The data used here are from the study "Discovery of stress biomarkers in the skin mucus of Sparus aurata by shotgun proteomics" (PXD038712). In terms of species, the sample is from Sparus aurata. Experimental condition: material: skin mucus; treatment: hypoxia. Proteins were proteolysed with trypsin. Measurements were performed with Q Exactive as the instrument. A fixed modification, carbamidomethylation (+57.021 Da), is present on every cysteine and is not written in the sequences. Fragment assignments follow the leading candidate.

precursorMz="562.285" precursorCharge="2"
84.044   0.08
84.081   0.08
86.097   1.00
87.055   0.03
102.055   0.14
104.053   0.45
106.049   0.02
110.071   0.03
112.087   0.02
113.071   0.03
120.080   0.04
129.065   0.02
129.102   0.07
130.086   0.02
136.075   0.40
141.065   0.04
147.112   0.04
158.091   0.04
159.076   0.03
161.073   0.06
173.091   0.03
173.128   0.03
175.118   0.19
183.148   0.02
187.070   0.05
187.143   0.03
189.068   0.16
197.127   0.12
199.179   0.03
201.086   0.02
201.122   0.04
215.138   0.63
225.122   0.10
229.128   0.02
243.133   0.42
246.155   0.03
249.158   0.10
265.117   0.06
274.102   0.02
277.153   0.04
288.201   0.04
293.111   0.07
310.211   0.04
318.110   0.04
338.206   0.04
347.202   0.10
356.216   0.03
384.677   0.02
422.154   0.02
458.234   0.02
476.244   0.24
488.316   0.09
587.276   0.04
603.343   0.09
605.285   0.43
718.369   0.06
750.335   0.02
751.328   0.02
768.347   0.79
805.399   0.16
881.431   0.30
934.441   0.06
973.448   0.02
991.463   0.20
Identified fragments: 175.118 -> y_1 +R, 246.155 -> y_2 +A, 347.202 -> y_3 +T, 476.244 -> y_4 +E, 605.285 -> y_5 +E, 768.347 -> y_6 +Y, 384.677 -> y_6 2+, 881.431 -> y_7 +I, 243.133 -> b_2 +EL, 356.216 -> b_3 +I, 158.091 -> y_1-NH3, 229.128 -> y_2-NH3, 458.234 -> y_4-H2O, 587.276 -> y_5-H2O, 750.335 -> y_6-H2O, 751.328 -> y_6-NH3, 225.122 -> b_2-H2O, 338.206 -> b_3-H2O, 102.055 -> a_1, 215.138 -> a_2, 173.091 -> internal TA, 249.158 -> internal IY-CO, 265.117 -> internal YE-CO, 277.153 -> internal IY, 293.111 -> internal YE, 422.154 -> internal YEE, 84.044 -> imm E-H2O, 86.097 -> imm L/I, 112.087 -> imm R-NH3, 136.075 -> imm Y
Proposed peptide: ELIYEETAR
Est. probability: 0.99
Alternative assignments: -
Chemical formula: C49H78N12O18
Intensity explained: 71%
Backbone bonds with an ion: 7 of 8
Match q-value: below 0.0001
Taxon: Sparus aurata
Observed mass: 1122.555 Da